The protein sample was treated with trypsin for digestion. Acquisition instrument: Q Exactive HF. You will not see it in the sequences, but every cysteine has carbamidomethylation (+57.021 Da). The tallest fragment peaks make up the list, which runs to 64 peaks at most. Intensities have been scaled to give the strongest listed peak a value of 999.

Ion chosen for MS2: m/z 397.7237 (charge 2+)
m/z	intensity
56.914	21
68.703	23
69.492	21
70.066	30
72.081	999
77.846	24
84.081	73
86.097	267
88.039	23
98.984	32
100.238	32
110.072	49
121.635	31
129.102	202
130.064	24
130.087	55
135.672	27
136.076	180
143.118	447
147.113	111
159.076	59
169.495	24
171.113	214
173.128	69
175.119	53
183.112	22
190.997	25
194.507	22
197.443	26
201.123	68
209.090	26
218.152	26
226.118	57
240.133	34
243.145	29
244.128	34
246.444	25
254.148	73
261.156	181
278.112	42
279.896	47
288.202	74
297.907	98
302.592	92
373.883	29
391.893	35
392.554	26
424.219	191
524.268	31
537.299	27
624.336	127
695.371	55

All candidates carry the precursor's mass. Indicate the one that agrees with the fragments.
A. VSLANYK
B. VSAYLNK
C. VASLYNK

Answer: C (VASLYNK).

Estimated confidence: high
What each peak is: 72.081 [Imm-V]; 84.081 [Imm-K-NH3]; 86.097 [Imm-L/I]; 129.102 [y(1)-H2O]; 130.087 [y(1)-NH3]; 136.076 [Imm-Y]; 143.118 [a(2)]; 147.113 [y(1)]; 159.076 [int. AS]; 171.113 [b(2)]; 173.128 [int. SL-CO]; 183.112 [int. SL-H2O]; 201.123 [int. SL]; 240.133 [b(3)-H2O]; 243.145 [y(2)-H2O]; 244.128 [y(2)-NH3]; 261.156 [y(2)]; 278.112 [int. YN]; 424.219 [y(3)]; 537.299 [y(4)]; 624.336 [y(5)]; 695.371 [y(6)]